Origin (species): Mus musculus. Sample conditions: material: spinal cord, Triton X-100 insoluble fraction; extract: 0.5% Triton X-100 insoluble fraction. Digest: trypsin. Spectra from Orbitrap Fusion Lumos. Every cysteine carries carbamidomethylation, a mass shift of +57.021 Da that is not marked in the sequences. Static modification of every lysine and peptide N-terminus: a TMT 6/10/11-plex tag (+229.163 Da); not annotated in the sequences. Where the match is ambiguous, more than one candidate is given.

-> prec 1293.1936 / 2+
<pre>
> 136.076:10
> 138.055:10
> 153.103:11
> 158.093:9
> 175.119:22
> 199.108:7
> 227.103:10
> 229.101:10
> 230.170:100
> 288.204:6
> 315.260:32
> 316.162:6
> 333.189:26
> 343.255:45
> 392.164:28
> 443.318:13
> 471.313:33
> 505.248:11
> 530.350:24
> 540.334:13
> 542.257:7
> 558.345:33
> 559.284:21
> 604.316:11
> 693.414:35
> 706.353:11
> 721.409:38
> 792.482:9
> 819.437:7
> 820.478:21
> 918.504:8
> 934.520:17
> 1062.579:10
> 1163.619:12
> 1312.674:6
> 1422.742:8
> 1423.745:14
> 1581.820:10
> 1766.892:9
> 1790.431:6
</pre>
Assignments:
y1: 175.12
y3: 333.19
y5: 559.28
y6: 706.35
y7: 819.44
y8: 918.50
y12: 1422.74
b1: 343.26
b2: 471.31
b3: 558.35
b4: 721.41
b5: 820.48
b6: 934.52
b8: 1062.58
b9: 1163.62
y1-NH3: 158.09
y3-NH3: 316.16
y5-NH3: 542.26
b3-H2O: 540.33
a1: 315.26
a2: 443.32
a3: 530.35
a4: 693.41
a5: 792.48
internal TP: 199.11
internal PE: 227.10
internal PM: 229.10
internal PMY: 392.16
internal PMYL: 505.25
internal PMYLV: 604.32
imm(Y): 136.08
whole tag: 230.17
y12 M+1: 1423.75
Potential peptides:
#1 LQSYVNAGTPMYLVIFPEGTR (very high, 99%)
Monoisotopic mass: 2584.3562 Da
Precursor mass error: +6.3 ppm
Bonds covered: 14 of 20
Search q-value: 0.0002
From protein: 1-acyl-sn-glycerol-3-phosphate acyltransferase epsilon (Agpat5, Q9D1E8)
Stretches of unproven order: A7-G8, P10-L13, P17-E18, G19-T20